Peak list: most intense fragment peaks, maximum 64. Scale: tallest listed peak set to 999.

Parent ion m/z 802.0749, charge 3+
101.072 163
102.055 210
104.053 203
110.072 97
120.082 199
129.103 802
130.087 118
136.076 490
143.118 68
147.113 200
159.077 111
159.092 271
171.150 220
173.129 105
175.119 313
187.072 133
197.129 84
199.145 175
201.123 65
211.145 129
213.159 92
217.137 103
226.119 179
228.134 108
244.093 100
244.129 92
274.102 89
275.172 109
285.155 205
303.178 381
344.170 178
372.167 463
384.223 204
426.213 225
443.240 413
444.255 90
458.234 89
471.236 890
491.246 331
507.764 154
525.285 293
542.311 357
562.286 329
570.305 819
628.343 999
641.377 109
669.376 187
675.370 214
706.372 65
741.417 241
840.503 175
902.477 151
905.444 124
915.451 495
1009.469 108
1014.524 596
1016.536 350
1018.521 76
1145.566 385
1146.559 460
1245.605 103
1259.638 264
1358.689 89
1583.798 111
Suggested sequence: SSLRPGTSEVMLEDNLLASEQK, probability 0.99
Mods: none
Formula: C100H170N28O38S
Theoretical neutral mass: 2403.1952 Da
Precursor mass error: +3.2 ppm
Explained intensity: 37%
Cleavages seen: 11 of 21
Protein match: Dynein heavy chain region D6 P-loop domain-containing protein (Tb06.26G9.180, Q587E1)
Protein's organism: Trypanosoma brucei
Observed mass: 2403.203 Da
Order not fixed by the main ion series: S1-R4, P5-E9, E13-D14, N15-L16, S19-E20
Marked peaks: 101.07 [imm Q]; 102.06 [imm E]; 104.05 [imm M]; 129.10 [y1-H2O]; 130.09 [y1-NH3]; 147.11 [y1]; 275.17 [y2]; 443.24 [y8-NH3++]; 444.26 [b4]; 458.23 [b9++]; 491.25 [y4]; 507.76 [b10++]; 562.29 [y5]; 675.37 [y6]; 902.48 [y8]; 915.45 [b9]; 1014.52 [b10]; 1145.57 [b11]; 1146.56 [y10]; 1259.64 [y11]

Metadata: The sample was prepared from Trypanosoma brucei. The peptides come from proteins digested with trypsin. The instrument in this experiment was Q Exactive. Fragment peaks have been charge-reduced to 1+ wherever their charge could be determined.